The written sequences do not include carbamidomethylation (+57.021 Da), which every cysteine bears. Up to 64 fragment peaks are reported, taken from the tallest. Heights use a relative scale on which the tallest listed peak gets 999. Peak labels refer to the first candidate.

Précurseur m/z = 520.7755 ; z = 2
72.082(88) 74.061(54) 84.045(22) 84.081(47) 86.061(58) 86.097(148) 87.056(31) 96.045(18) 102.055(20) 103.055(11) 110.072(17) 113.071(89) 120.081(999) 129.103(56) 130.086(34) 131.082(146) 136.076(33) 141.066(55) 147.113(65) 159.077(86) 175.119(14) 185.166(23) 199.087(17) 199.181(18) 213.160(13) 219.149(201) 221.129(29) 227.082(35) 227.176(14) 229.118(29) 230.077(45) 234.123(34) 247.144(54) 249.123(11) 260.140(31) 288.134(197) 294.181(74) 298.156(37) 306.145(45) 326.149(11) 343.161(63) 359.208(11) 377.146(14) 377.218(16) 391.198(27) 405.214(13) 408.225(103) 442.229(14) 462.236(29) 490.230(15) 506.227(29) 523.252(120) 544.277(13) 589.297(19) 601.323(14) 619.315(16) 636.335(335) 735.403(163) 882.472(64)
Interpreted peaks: 147.113 is y1, 294.181 is y2, 408.225 is y3, 523.252 is y4, 636.335 is y5, 735.403 is y6, 882.472 is y7, 159.077 is b2, 306.145 is b3, 405.214 is b4, 129.103 is y1-H2O, 130.086 is y1-NH3, 391.198 is y3-NH3, 506.227 is y4-NH3, 619.315 is y5-NH3, 141.066 is b2-H2O, 288.134 is b3-H2O, 131.082 is a2, 377.218 is a4, 185.166 is int VL-CO, 213.160 is int VL, 219.149 is int FV-CO, 221.129 is int TF-CO, 229.118 is int LD, 230.077 is int DN, 247.144 is int FV, 249.123 is int TF, 343.161 is int LDN, 377.146 is int DNF, 442.229 is int VLDN, 490.230 is int LDNF, 72.082 is Imm-V, 74.061 is Imm-T, 84.081 is Imm-K-NH3, 86.097 is Imm-L/I, 87.056 is Imm-N, 120.081 is Imm-F
Proposed sequence: GTFVLDNFK [99%]
Chemical formula: C49H73N11O14 | Theoretical neutral mass: 1039.5338 Da | Error: +2.5 ppm | Observed mass: 1039.536 Da

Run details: Proteolysis was carried out with trypsin. These are HCD spectra.